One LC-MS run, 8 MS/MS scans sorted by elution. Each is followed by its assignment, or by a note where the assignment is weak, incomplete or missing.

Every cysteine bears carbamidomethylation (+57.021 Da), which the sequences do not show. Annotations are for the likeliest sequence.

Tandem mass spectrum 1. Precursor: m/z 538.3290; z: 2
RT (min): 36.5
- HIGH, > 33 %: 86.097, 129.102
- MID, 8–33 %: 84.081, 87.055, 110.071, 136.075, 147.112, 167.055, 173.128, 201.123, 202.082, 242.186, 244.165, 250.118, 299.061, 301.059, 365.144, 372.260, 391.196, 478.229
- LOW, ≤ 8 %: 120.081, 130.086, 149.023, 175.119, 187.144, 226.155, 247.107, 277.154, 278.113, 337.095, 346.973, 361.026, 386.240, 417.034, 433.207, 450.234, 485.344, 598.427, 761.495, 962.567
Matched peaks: {"imm(K-NH3)": 84.081, "imm(L/I)": 86.097, "imm(N)": 87.055, "y1-H2O": 129.102, "y1-NH3": 130.086, "imm(Y)": 136.075, "y1": 147.112, "a2": 173.128, "b2": 201.123, "int(SN)": 202.082, "y2-H2O": 226.155, "int(LK)": 242.186, "y2": 244.165, "int(NY-CO)": 250.118, "int(YI)": 277.154, "int(NY)": 278.113, "int(SNY)": 365.144, "y3": 372.260, "int(NYI)": 391.196, "a4": 450.234, "b4": 478.229, "y4": 485.344, "y5": 598.427, "y6": 761.495, "y8": 962.567}
Best candidate: ISNYILKPK
Assignment confidence: very strong

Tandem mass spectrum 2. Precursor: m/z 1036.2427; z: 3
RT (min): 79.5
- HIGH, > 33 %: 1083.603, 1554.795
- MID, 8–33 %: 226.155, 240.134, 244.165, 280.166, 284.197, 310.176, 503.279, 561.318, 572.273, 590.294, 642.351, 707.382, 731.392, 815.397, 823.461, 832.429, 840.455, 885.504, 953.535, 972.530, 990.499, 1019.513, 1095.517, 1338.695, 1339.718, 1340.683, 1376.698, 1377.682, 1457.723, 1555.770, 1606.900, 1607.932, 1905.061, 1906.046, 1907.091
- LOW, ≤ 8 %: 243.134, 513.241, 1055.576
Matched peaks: {"y2-H2O": 226.155, "y2": 244.165, "b3": 284.197, "b8-NH3": 815.397, "b8": 832.429, "b17-NH3^2": 840.455, "y8": 885.504, "y18^2": 953.535, "y10": 1083.603, "y15": 1606.900, "y18": 1906.046}
Best candidate: AVIESFNAAVAKPTTPVAQKPTPSVETKPK
Assignment confidence: weak

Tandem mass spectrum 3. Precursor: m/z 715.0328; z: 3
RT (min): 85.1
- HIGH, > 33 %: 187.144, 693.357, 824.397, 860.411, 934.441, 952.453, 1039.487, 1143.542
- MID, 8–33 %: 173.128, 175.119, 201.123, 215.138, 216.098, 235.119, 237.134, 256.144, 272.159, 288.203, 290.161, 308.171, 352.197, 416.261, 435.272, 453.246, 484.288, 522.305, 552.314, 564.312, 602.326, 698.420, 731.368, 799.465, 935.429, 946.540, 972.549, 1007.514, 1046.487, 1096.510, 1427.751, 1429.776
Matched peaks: {"a2": 187.144, "b2": 215.138, "b3": 272.159, "int(GIH)": 308.171, "int(TLH)": 352.197, "int(TTLH)": 453.246, "y4": 484.288, "b5": 522.305, "y6": 698.420, "y7": 799.465, "y8": 946.540, "b10": 1096.510}
Best candidate: TIGIHPTCSETFTTLHVTK
Assignment confidence: strong

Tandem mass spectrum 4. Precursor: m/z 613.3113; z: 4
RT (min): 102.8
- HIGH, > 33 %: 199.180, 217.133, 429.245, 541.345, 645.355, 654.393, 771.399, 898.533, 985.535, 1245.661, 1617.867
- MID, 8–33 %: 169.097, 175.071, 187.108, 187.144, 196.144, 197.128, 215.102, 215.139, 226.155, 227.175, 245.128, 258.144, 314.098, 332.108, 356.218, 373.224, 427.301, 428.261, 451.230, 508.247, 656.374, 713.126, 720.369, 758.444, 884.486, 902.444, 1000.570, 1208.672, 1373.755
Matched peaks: {"a2": 187.108, "b2": 215.102, "int(SDE-H2O)": 314.098, "int(SDE)": 332.108, "int(PFK)": 373.224, "y4": 429.245, "y6": 654.393, "int(PFKPYS)": 720.369, "y9": 985.535, "y11": 1245.661, "y12": 1373.755, "y14": 1617.867}
Best candidate: VDSSDESIPFKPYSPFPKPQGK
Assignment confidence: strong

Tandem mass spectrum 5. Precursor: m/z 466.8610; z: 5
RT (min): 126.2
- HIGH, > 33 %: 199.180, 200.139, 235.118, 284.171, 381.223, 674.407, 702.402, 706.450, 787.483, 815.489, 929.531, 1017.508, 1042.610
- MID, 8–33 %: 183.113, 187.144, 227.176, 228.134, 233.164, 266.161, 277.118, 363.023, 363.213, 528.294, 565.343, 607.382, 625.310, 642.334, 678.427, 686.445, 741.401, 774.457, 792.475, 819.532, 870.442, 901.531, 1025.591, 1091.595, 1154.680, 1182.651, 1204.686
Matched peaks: {"y2-H2O": 266.161, "y2": 284.171, "y3-H2O": 363.213, "y3": 381.223, "y4": 528.294, "y5-NH3": 625.310, "y5": 642.334, "y6": 741.401, "y7": 870.442, "y8": 1017.508}
Best candidate: GTLNIIRPPTHIFEVNFPHK
Assignment confidence: strong

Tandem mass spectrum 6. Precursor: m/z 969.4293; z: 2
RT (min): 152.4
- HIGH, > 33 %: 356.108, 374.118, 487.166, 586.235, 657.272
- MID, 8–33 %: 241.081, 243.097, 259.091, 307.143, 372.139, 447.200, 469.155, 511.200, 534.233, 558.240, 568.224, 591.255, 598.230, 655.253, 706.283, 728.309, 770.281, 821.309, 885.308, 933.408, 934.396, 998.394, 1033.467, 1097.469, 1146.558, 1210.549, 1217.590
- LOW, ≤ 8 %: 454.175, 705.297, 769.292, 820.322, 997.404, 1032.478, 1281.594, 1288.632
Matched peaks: {"y2": 307.143, "y4-CH4SO": 447.200, "y3": 454.175, "y4": 511.200, "y5-CH4SO": 534.233, "y6-CH4SO": 591.255, "y5": 598.230, "y6": 655.253, "y7-CH4SO": 705.297, "y7": 769.292, "y8-CH4SO": 820.322}
Best candidate: ADEEVQALVVDNGSGM[Oxidation]CK
Assignment confidence: strong

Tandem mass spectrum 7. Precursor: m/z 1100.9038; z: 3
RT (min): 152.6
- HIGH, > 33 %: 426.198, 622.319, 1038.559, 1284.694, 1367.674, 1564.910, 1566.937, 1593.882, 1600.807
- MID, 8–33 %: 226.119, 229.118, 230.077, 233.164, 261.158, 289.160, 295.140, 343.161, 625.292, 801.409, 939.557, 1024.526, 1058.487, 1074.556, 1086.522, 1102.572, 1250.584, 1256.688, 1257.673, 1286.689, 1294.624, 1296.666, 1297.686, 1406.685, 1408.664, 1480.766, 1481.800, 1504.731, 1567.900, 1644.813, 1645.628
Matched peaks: {"a2": 233.164, "b2": 261.158, "int(AGVD)": 343.161, "y5": 622.319, "b10": 1074.556, "b12": 1284.694, "b15": 1593.882}
Best candidate: IFAGVDVTRDPIPVLPTVHYNM[Oxidation]GGIPTNYK
Assignment confidence: weak

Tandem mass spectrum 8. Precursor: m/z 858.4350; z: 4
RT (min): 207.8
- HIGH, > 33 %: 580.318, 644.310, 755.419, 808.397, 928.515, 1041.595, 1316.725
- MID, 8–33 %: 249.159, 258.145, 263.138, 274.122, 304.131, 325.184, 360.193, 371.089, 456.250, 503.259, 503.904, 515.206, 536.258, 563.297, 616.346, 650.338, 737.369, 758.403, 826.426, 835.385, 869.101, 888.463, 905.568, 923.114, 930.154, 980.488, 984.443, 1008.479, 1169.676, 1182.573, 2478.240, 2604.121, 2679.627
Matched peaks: {"int(LVM[Oxidation])": 360.193, "y9-NH3^2": 456.250, "y4": 503.259, "int(QEQE)": 515.206, "y5": 616.346, "y9": 928.515, "y10": 1041.595, "y11": 1169.676, "y12": 1316.725}
Best candidate: ILVM[Oxidation]ASQQQEQEAGDGTNVVFQLAGALLEQAR
Assignment confidence: weak

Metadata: Biological source: Schistosoma mansoni. The sample: material: male head; time: adult, 45 days after mouse infection; sex: male. Protease: trypsin.